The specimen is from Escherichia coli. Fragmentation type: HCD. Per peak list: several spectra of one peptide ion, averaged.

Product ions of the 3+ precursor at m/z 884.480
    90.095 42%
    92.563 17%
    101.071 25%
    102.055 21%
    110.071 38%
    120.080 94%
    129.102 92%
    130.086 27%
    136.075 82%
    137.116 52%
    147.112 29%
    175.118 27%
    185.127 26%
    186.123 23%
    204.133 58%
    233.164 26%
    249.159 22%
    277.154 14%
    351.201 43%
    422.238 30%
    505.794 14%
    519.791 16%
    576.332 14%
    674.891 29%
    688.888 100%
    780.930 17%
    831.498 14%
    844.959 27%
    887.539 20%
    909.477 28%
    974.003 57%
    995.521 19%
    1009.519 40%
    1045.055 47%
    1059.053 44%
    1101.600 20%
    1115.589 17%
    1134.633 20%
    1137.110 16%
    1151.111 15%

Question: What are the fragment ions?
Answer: [(147.11, "y1"), (204.13, "y2"), (351.20, "y3"), (422.24, "y4"), (519.79, "b9^2"), (576.33, "b10^2"), (688.89, "b13^2"), (780.93, "b15^2"), (844.96, "b16^2"), (909.48, "b17^2"), (974.00, "b18^2"), (1009.52, "b19^2"), (1059.05, "b20^2"), (1115.59, "b21^2"), (1151.11, "b22^2"), (129.10, "y1-H2O"), (130.09, "y1-NH3"), (186.12, "y2-H2O"), (1134.63, "b10-NH3"), (185.13, "int. IA"), (101.07, "immonium Q"), (102.06, "immonium E"), (120.08, "immonium F")]

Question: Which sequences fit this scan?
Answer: {"AVLRRQANELPGAPSQEEAVIAFGK": 0.99}

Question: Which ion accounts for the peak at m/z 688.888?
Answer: Identity of m/z 688.888: b13^2 - the first 13 residues (AVLRRQANELPGA), charge 2+.

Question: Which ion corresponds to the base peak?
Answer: m/z 688.888 is labelled b13^2, which refers to the first 13 residues (AVLRRQANELPGA), charge 2+.

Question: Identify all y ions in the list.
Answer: y1, y2, y3 and y4.